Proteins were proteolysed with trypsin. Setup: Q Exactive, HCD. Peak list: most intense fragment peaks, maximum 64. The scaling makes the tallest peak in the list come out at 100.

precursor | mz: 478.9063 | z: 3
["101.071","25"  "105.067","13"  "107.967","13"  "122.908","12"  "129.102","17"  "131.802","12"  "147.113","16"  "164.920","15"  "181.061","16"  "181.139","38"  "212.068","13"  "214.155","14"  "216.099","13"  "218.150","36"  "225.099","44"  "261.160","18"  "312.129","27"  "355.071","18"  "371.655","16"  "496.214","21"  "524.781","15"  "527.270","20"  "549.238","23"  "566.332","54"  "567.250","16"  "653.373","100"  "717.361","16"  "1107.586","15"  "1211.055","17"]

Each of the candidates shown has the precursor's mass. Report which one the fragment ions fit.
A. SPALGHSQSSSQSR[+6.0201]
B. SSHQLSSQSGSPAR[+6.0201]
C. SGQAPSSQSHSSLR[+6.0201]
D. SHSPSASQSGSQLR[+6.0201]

The answer is D, SHSPSASQSGSQLR[+6.0201]. Matched fragment ions of the b and y series: 1 for A, 2 for B, 1 for C and 7 for D.

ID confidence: firm, 99%
Peak identities:
181.139 → y1
566.332 → y5
653.373 → y6
225.099 → b2
312.129 → b3
496.214 → b5
567.250 → b6
549.238 → b6-H2O
216.099 → int SQ
101.071 → imm(Q)